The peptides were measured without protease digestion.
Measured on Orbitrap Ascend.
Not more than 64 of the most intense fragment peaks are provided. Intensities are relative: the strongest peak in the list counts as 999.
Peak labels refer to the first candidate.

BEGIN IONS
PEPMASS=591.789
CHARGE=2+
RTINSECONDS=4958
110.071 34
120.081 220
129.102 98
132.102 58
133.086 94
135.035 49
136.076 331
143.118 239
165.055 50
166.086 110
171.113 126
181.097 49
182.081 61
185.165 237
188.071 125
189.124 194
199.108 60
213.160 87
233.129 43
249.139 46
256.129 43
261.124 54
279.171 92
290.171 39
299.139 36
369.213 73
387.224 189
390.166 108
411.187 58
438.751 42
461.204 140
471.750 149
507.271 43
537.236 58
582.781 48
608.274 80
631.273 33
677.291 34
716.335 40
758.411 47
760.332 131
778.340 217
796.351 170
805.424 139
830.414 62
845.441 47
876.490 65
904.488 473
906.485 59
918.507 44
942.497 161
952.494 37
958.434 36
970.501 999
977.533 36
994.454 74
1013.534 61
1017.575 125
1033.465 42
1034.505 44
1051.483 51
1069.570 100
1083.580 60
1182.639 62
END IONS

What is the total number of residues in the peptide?
11 residues in total.

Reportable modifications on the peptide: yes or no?
Modifications to report: none.

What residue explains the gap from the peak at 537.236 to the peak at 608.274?
Gap: 71.038 | Match: alanine (A) | Residue mass: 71.037

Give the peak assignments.
120.081 imm(F)
132.102 y1
136.076 imm(Y)
171.113 y2-H2O
189.124 y2
256.129 internal PTG
290.171 y3
369.213 y4-H2O
387.224 y4
390.166 internal PYE
461.204 internal PYEA
537.236 b4
582.781 prec-H2O++
608.274 b5
677.291 b6-H2O
778.340 b7-H2O
796.351 b7
994.454 b9
1033.465 b10-H2O
1051.483 b10

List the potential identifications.
* FPYEASTPTGI, probability 99%

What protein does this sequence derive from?
Lamina-associated polypeptide 2, isoforms beta/gamma (TMPO, P42167), residues 349 to 359.

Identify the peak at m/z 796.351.
mz=796.351; ion=b7; description=the first 7 residues (FPYEAST), charge 1+

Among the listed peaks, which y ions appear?
y1, y2, y3 and y4.

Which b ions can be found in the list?
b4, b5, b7, b9 and b10.